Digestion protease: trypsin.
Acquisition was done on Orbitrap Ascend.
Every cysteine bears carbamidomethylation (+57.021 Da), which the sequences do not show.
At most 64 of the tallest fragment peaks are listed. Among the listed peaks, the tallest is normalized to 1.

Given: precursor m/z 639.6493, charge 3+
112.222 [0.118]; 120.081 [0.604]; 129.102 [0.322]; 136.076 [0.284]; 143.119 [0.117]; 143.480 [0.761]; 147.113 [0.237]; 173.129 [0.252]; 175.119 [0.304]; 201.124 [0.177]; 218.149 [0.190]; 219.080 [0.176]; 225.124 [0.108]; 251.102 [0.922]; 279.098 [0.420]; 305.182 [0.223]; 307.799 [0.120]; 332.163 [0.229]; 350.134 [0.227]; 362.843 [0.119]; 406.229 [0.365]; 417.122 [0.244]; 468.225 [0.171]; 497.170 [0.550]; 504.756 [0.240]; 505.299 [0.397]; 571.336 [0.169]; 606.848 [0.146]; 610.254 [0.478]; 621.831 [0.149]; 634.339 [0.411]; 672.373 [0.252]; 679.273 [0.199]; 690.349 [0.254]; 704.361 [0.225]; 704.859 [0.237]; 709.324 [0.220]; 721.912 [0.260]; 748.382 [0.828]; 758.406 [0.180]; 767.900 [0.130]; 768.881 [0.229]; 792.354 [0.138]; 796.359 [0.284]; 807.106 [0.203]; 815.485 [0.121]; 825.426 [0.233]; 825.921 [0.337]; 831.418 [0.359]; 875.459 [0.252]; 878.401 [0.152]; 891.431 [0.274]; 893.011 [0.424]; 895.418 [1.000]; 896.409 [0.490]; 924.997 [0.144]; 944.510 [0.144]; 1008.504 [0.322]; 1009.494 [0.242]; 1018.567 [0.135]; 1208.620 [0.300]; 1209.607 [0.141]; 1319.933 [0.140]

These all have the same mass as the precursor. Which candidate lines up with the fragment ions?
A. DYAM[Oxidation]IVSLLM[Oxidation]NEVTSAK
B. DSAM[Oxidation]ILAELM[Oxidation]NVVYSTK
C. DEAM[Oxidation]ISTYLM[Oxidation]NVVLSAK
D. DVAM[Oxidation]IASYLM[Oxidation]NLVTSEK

Choice A (DYAM[Oxidation]IVSLLM[Oxidation]NEVTSAK). Number of matched b and y ions: 17 for A, 1 for B, 3 for C and 1 for D.

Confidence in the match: 99%
Fragment ions: 129.102: y1-H2O, 136.076: Imm-Y, 147.113: y1, 201.124: y2-NH3, 218.149: y2, 219.080: int AM[Oxidation], 251.102: a2, 279.098: b2, 305.182: y3, 332.163: int AM[Oxidation]I, 350.134: b3, 406.229: y4, 497.170: b4, 504.756: y9++, 505.299: y5, 610.254: b5, 634.339: y6, 709.324: b6, 748.382: y7, 796.359: b7, 831.418: y8-CH4SO, 878.401: y8-NH3, 891.431: b8-H2O, 895.418: y8, 944.510: y9-CH4SO, 1008.504: y9, 1208.620: y11